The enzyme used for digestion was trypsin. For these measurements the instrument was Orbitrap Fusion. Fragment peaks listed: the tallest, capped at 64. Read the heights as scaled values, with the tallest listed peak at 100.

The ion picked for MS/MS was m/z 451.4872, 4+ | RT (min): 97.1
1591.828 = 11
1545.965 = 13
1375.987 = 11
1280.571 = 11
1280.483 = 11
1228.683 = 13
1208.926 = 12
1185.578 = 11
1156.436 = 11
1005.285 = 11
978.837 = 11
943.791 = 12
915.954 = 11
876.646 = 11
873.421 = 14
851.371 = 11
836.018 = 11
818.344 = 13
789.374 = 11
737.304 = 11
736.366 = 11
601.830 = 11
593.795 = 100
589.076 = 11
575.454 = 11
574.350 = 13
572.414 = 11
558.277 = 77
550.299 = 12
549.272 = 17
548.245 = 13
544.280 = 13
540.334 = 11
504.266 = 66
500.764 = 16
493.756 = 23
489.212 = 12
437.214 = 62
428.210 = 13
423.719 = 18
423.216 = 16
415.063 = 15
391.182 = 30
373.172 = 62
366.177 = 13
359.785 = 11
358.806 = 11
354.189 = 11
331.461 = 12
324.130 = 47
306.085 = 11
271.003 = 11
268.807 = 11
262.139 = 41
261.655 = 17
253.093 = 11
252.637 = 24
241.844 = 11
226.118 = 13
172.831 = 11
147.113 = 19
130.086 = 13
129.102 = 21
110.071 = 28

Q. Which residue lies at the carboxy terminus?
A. That is lysine (K).

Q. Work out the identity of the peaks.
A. 110.07: immonium H; 129.10: y1-H2O; 130.09: y1-NH3; 147.11: y1; 252.64: y4++; 253.09: DH internal; 262.14: y2; 324.13: b3; 366.18: DHL internal; 373.17: y3-H2O; 391.18: y3; 428.21: b8-H2O++; 437.21: b4; 493.76: b9++; 504.27: y4; 549.27: b10-H2O++; 550.30: b5; 558.28: b10++; 593.80: b11++; 736.37: b7; 873.42: b8

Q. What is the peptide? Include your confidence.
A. ADHLLEGHLEALLEDK [99%]